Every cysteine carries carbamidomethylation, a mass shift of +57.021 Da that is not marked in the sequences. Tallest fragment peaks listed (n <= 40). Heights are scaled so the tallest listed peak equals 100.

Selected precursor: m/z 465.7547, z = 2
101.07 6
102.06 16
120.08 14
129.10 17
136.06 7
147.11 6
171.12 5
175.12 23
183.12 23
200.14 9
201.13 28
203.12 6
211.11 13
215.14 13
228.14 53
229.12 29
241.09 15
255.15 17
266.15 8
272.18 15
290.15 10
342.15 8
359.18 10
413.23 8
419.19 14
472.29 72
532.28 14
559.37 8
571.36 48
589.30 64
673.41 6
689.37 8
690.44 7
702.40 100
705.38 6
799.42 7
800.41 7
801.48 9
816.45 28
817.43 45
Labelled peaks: y1 at 175.12, y2 at 290.15, y3 at 419.19, y4 at 532.28, y5 at 589.30, b2 at 229.12, b2-H2O at 211.11, a2 at 201.13, Imm-E at 102.06
Sequence: LDLGLEDR, probability 99%
Modifications: none; Formula: C39H67N11O15; Intensity explained: 26%; Bonds covered: 6 of 7; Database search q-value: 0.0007; Source protein: ABC transporter ATP-binding protein (RAK27_04430, A0AAW9JQN3); Location: 140-147; Measured neutral mass: 929.495 Da
Looks chimeric with: INMVSIPR [z=2] - b2 at 228.14, y2 at 272.18, b3 at 359.18, y4 at 472.29, y5 at 571.36, y7 at 816.45

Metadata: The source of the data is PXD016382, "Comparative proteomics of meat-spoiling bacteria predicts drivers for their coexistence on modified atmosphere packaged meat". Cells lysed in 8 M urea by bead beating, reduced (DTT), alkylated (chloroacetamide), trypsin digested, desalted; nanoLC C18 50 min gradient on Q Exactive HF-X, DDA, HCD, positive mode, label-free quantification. Sample conditions: material: bacterial cells; medium: meat simulation medium; time: exponential growth phase. Protease used: trypsin. For these measurements the instrument was Q Exactive HF-X and fragmentation was done by HCD.